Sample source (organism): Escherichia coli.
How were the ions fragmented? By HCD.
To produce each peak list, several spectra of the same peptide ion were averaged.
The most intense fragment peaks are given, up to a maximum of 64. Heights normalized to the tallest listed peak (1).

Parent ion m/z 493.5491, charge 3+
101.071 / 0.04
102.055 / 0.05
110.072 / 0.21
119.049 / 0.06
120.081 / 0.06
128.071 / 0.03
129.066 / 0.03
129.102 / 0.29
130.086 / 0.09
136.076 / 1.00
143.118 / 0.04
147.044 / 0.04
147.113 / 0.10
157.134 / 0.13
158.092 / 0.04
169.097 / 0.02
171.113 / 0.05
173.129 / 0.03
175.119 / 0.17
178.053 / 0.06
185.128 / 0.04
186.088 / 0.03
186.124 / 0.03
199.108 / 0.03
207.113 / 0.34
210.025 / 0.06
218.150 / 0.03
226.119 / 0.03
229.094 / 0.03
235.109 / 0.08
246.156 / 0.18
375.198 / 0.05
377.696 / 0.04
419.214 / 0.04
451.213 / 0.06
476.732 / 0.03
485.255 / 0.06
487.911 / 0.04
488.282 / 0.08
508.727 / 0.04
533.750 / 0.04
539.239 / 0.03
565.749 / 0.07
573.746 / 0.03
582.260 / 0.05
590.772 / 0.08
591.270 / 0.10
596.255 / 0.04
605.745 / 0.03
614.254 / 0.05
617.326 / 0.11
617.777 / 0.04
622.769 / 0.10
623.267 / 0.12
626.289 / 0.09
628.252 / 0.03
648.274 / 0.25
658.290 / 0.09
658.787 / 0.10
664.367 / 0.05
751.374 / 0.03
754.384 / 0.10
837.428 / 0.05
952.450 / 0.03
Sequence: YANNDM[Oxidation]HELEAR [0.99]
Modified residues: oxidation on M6
Theoretical neutral mass: 1477.6256 Da
Explained intensity: 65%
Bond coverage: 11 of 11
Ions assigned:
| m/z | ion |
|---|---|
| 175.119 | y(1) +R |
| 246.156 | y(2) +A |
| 375.198 | y(3) +E |
| 488.282 | y(4) +L |
| 617.326 | y(5) +E |
| 754.384 | y(6) +H |
| 377.696 | y(6)^2 |
| 451.213 | y(7)^2 +M[Oxidation] |
| 508.727 | y(8)^2 +D |
| 565.749 | y(9)^2 +N |
| 622.769 | y(10)^2 +N |
| 658.290 | y(11)^2 +A |
| 235.109 | b(2) +YA |
| 158.092 | y(1)-NH3 |
| 837.428 | y(7)-CH4SO |
| 419.214 | y(7)-CH4SO^2 |
| 952.450 | y(8)-CH4SO |
| 476.732 | y(8)-CH4SO^2 |
| 533.750 | y(9)-CH4SO^2 |
| 590.772 | y(10)-CH4SO^2 |
| 614.254 | y(10)-NH3^2 |
| 626.289 | y(11)-CH4SO^2 |
| 207.113 | a(2) |
| 186.088 | internal-AN |
| 229.094 | internal-NN |
| 102.055 | imm E |
| 110.072 | imm H |
| 136.076 | imm Y |
| 591.270 | y(10)-CH4SO^2 isotope |
| 623.267 | y(10)^2 isotope |
| 658.787 | y(11)^2 isotope |